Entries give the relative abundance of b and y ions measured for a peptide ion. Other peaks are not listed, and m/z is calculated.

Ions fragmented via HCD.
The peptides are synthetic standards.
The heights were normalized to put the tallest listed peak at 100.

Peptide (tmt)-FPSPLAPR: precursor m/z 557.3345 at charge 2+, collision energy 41
175.119, int 18 [y1]
272.172, int 27 [y2]
277.176, int 4 [y5++]
320.692, int 4 [y6++]
343.209, int 9 [y3]
369.219, int 5 [y7++]
377.239, int 66 [b1]
456.293, int 3 [y4]
474.291, int 5 [b2]
553.346, int 22 [y5]
561.323, int 57 [b3]
640.378, int 10 [y6]
658.376, int 2 [b4]
737.430, int 100 [y7]
771.460, int 26 [b5]
842.497, int 14 [b6]

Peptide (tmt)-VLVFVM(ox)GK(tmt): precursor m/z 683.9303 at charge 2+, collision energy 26
329.239, int 80 [b1]
376.276, int 6 [y1]
433.297, int 27 [y2]
442.323, int 57 [b2]
541.391, int 100 [b3]
580.333, int 35 [y3]
679.401, int 40 [y4]
688.460, int 51 [b4]
787.528, int 39 [b5]
826.469, int 94 [y5]
925.538, int 44 [y6]
934.563, int 19 [b6]
991.585, int 7 [b7]
1038.622, int 59 [y7]

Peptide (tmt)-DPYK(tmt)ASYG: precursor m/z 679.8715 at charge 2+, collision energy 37
239.103, int 3 [y2]
345.197, int 100 [b1]
442.250, int 2 [b2]
481.789, int 19 [b4++]
507.777, int 3 [y7++]
517.308, int 17 [b5++]
560.824, int 23 [b6++]
605.313, int 6 [b3]
642.355, int 8 [b7++]
754.430, int 9 [y5]
917.493, int 5 [y6]
1014.546, int 70 [y7]

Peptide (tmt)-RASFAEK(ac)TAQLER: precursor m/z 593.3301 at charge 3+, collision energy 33
175.119, int 75 [y1]
229.158, int 4 [b2++]
272.674, int 9 [b3++]
304.162, int 10 [y2]
346.208, int 8 [b4++]
359.198, int 5 [y6++]
381.727, int 18 [b5++]
417.246, int 20 [y3]
444.251, int 12 [y7++]
446.248, int 80 [b6++]
531.301, int 95 [b7++]
545.304, int 33 [y4]
581.825, int 68 [b8++]
616.341, int 69 [y5]
617.343, int 56 [b9++]
681.372, int 100 [b10++]
691.409, int 8 [b4]
717.389, int 88 [y6]
737.914, int 51 [b11++]
762.446, int 9 [b5]
802.436, int 94 [b12++]
887.495, int 49 [y7]
891.489, int 36 [b6]
1016.537, int 16 [y8]
1087.574, int 9 [y9]